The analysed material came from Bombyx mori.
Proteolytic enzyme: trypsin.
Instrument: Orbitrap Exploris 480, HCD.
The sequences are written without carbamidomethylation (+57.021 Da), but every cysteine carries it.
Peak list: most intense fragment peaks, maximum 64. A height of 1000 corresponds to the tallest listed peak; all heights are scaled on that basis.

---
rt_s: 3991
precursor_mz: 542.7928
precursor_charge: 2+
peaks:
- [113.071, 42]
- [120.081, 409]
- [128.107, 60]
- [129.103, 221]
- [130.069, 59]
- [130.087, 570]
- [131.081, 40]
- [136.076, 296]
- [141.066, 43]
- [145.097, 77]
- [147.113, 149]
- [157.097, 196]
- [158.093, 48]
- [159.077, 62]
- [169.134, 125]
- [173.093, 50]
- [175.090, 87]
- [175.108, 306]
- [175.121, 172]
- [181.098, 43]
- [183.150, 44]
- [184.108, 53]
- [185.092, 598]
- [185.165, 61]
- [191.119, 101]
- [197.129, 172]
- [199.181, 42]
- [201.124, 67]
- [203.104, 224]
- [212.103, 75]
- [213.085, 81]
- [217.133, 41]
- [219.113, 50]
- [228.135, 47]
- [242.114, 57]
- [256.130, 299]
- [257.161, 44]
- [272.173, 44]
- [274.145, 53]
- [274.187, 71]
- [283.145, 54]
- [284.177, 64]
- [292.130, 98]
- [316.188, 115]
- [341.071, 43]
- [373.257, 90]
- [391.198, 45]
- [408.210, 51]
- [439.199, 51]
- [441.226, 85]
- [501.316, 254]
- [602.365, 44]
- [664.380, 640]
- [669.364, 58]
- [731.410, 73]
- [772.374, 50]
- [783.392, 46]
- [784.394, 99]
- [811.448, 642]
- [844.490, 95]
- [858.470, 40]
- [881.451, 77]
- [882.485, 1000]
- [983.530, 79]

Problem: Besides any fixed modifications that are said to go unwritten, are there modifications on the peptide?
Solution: No modifications to list.

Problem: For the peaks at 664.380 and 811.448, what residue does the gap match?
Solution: A difference of 147.068 is observed; it matches phenylalanine (F), residue mass 147.068.

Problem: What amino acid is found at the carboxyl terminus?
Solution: Arginine, R.

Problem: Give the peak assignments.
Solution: y(1) = 175.121 | y(2) = 274.187 | y(3) = 373.257 | y(4) = 501.316 | y(5) = 664.380 | y(6) = 811.448 | y(7) = 882.485 | y(8) = 983.530 | b(2) = 203.104 | y(1)-NH3 = 158.093 | y(2)-NH3 = 257.161 | b(2)-H2O = 185.092 | b(3)-H2O = 256.130 | a(2) = 175.108 | int. TA-CO = 145.097 | int. TA = 173.093 | int. AF-CO = 191.119 | int. AF = 219.113 | int. QV = 228.135 | int. YQ = 292.130 | int. YQV = 391.198 | int. FYQ = 439.199 | Imm-F = 120.081 | Imm-Y = 136.076

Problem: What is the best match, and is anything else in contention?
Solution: TTAFYQVVR (prob. 99%)

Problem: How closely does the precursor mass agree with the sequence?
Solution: The error is -0.2 ppm relative to the theoretical m/z of 542.7929.

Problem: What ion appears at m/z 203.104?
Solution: Peak m/z 203.104 -> b(2): the first 2 residues (TT), charge 1+.